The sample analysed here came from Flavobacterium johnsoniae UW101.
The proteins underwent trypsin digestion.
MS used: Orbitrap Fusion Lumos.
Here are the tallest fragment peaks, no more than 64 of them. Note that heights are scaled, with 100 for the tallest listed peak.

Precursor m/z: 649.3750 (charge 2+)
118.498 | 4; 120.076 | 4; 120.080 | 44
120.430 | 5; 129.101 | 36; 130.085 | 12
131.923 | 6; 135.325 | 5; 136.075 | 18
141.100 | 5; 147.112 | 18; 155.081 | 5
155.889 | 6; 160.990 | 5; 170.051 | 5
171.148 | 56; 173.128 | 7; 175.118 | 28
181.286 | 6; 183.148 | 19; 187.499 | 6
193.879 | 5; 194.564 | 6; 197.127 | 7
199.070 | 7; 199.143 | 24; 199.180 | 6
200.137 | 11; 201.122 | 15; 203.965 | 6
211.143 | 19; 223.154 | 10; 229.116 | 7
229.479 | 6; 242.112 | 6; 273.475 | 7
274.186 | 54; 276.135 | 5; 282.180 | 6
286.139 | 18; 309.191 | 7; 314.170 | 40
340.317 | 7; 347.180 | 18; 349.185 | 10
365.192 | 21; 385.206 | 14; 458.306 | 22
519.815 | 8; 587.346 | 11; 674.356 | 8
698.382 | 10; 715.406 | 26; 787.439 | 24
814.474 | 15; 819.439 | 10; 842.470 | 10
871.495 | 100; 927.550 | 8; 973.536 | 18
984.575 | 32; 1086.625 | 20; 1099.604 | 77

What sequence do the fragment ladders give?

The precursor is at m/z 649.3750, its charge is 2+, and its neutral mass is 1296.735 Da.

y series (read from the C-terminus; start 19.018, water plus a proton):
y1 175.118: +156.100 = R
y? 458.306: +283.188 = unidentified residues
y? 587.346: +129.040 = E
y? 715.406: +128.060 = Q
y? 814.474: +99.068 = V
y? 871.495: +57.021 = G
y? 984.575: +113.080 = L/I
y? 1099.604: +115.029 = D
Gap from the last y ion to MH+: 198.14 = a mass that would fit V + V

The b-ion series, read from the N-terminus, with a start of 1.007 (one proton):
b2 199.143: +198.136 = a mass that would fit V + V
b3 314.170: +115.027 = D

Putting the steps together: {198.136}DLGVQE{283.188}R. This is not a full sequence. Each L may be isoleucine.

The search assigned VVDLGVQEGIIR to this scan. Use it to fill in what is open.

The gap of 198.136 is VV, calculated 198.137.
The gap of 283.188 is GII, calculated 283.190.
Total: 1296.740 Da calculated, 1296.735 Da from the precursor.

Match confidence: 0.99
Peak labels:
871.495 → y8
1099.604 → y10
171.148 → a2
314.170 → b3
984.575 → y9
175.118 → y1
715.406 → y6
199.143 → b2
458.306 → y4
286.139 → internal DLG
814.474 → y7
201.122 → internal DL-CO
385.206 → internal VDLG
587.346 → y5
698.382 → y6-NH3
229.116 → internal DL